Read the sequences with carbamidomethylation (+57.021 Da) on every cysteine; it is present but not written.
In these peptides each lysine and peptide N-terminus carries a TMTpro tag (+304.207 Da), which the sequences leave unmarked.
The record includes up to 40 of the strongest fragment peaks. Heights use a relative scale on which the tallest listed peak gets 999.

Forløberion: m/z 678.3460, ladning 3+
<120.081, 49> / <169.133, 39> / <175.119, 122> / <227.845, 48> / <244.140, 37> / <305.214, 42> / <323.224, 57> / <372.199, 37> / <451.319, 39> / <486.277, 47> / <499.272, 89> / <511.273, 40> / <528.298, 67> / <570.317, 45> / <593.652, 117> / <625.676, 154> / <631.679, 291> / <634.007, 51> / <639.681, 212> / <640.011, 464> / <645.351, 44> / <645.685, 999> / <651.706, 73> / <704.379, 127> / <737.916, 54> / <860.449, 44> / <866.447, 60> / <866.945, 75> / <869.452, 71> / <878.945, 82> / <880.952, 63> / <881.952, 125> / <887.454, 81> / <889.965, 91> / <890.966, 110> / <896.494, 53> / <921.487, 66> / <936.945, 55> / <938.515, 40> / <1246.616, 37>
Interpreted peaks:
- 645.685: prec-H3PO4+++
- 704.379: b10++
- 175.119: y1
- 499.272: b6++
- 528.298: y4-H3PO4
- 120.081: imm F
- 305.214: tag ion
- 938.515: y8-H3PO4
- 372.199: y3-H3PO4
- 244.140: y2-H3PO4
Peptide: SFSSQRPVVDRQS[+79.9663]R
Assignment confidence: 90%
Modifications: phosphorylation on S13 | Molecular formula: C76[13C]7H139N26[15N]2O29P | Calculated mass: 2032.0176 Da | Mass error: -0.7 ppm | Matched intensity: 37% | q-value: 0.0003 | Taxon: Homo sapiens | Neutral mass: 2032.016 Da | Residues the ladder does not order: S1-R6, P7-D10, R11-S13

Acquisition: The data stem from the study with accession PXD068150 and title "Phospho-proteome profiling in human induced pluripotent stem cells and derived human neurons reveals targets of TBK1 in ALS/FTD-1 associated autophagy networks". Derived from Homo sapiens. Conditions of this sample: method: TMTpro 18-plex, Orbitrap HCD MS2. Protease: trypsin. Fragmentation technique: HCD.